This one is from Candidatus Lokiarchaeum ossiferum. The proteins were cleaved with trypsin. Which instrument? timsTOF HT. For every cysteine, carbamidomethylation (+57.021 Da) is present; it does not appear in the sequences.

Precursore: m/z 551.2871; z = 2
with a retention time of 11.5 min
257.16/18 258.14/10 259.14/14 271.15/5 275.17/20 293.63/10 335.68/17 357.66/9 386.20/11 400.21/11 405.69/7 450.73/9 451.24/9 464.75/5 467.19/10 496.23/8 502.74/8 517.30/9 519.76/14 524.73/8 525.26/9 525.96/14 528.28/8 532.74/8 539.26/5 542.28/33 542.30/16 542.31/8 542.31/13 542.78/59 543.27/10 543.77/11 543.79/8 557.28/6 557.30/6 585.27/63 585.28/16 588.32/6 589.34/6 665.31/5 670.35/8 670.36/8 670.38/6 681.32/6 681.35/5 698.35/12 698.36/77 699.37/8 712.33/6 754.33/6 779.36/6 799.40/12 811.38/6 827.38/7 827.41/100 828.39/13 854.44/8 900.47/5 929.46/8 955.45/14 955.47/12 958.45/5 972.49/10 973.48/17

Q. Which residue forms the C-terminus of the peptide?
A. Lysine (K)

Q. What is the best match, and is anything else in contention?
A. NRENAIEQK (highly likely, 95%)

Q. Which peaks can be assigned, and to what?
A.
| m/z | ion |
|---|---|
| 258.14 | y2-NH3 |
| 271.15 | b2 |
| 275.17 | y2 |
| 386.20 | y3-H2O |
| 405.69 | b7-NH3++ |
| 496.23 | b4-H2O |
| 517.30 | y4 |
| 542.28 | parent-H2O++ |
| 542.78 | parent-NH3++ |
| 557.28 | a5 |
| 585.27 | b5 |
| 670.36 | a6 |
| 698.36 | b6 |
| 827.41 | b7 |
| 955.47 | b8 |

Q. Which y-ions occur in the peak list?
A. y2 and y4.